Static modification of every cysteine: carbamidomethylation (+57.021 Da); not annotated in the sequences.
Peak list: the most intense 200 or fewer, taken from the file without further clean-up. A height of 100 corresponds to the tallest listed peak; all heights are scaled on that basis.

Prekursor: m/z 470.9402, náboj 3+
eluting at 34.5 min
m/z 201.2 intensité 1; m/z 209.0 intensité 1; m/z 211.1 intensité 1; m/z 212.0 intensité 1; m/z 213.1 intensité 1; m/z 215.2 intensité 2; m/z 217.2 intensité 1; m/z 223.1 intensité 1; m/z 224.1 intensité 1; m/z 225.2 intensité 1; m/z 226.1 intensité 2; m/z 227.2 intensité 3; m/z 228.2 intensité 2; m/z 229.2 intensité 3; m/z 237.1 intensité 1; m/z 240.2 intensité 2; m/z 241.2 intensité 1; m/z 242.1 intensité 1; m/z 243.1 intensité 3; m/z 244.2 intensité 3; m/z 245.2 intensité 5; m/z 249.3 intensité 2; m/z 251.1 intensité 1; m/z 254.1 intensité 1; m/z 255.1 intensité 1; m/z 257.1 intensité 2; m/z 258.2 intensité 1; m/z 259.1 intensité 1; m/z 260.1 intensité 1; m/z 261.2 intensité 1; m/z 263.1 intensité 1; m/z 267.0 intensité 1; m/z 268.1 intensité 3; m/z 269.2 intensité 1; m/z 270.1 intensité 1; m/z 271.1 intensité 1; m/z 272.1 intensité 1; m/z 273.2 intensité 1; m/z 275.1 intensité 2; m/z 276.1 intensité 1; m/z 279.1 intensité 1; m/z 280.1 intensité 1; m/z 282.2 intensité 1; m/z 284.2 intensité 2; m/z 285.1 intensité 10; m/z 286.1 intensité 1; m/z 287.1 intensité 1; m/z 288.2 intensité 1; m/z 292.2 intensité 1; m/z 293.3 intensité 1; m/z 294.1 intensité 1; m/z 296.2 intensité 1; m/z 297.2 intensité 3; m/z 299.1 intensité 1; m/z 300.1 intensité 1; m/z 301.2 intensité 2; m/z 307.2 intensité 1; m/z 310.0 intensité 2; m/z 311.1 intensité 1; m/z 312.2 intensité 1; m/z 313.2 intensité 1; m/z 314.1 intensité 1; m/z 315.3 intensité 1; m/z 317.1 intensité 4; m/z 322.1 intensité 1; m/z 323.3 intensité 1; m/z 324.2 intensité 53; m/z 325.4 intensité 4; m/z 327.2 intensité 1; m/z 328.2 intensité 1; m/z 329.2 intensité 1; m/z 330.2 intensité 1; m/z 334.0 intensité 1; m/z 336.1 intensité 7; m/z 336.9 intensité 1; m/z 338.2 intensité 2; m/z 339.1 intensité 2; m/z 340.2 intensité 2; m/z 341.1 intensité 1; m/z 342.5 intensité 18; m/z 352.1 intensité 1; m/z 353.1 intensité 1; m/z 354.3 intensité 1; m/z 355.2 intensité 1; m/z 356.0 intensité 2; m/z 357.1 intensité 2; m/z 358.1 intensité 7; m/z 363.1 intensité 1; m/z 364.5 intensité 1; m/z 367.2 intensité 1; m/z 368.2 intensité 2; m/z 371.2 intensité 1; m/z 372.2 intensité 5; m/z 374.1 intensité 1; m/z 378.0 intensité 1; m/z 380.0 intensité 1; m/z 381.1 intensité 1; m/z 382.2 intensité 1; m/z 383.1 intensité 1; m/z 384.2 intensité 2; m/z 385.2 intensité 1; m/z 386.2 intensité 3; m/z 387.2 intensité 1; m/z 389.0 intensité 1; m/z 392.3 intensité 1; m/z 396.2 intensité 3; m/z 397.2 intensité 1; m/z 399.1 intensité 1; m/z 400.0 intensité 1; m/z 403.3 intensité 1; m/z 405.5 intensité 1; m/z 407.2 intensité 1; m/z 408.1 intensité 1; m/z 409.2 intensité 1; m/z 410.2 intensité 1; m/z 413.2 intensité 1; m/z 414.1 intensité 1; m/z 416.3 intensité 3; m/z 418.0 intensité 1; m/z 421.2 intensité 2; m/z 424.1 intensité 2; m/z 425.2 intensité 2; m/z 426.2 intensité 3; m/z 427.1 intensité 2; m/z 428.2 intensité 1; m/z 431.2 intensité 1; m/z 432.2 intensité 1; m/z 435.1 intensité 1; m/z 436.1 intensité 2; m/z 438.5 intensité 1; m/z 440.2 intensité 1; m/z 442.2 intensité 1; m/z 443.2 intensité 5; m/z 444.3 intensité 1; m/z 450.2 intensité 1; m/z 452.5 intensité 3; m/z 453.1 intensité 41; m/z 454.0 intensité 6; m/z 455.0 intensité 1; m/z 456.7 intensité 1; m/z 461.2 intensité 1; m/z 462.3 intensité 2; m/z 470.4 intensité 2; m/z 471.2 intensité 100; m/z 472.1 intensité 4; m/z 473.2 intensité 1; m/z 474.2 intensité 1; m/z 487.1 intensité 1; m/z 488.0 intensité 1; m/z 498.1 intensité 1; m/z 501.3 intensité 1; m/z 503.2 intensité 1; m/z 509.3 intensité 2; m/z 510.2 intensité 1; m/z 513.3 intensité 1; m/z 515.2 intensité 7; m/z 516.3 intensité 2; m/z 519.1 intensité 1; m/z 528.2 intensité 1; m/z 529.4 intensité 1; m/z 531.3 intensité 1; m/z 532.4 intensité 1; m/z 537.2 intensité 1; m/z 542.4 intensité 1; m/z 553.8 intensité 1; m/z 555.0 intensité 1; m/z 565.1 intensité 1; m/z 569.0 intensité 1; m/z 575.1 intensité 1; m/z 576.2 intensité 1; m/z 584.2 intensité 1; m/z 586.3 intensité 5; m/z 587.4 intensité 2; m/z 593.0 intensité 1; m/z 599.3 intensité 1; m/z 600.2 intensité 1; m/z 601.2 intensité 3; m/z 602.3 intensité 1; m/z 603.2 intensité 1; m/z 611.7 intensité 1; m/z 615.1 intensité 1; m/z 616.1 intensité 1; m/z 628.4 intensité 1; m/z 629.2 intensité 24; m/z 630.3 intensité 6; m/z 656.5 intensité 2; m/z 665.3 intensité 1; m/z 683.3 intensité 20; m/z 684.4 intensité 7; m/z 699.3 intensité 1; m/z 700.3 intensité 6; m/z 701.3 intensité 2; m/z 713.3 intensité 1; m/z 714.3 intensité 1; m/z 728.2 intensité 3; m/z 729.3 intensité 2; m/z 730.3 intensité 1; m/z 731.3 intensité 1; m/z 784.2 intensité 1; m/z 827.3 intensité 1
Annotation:
y2: 260.1
b3: 285.1
y7++: 342.5
a4: 358.1
b4: 386.2
y4: 416.3
b5: 515.2
b5 isotope: 516.3
y5: 529.4
y6: 586.3
y6 isotope: 587.4
b6: 629.2
b6 isotope: 630.3
y7: 683.3
y7 isotope: 684.4
Best candidate: RAGTENVPGIVGLK - high
Mods: none
Elemental formula: C61H107N19O19
Calculated monoisotopic mass: 1409.7991 Da
Bond coverage: 9 of 13
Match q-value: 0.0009
Observed mass: 1409.799 Da

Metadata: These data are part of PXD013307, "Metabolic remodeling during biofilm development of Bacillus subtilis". organism=Bacillus subtilis subsp. subtilis NCIB 3610 = ATCC 6051 = DSM 10. Recorded for this sample: strain: NCIB 3610; material: pellicle biofilm cells; time: 32 h. The peptides come from proteins digested with trypsin. Acquired with HCD fragmentation. Fragment masses are of low resolution, good to about 0.5 m/z.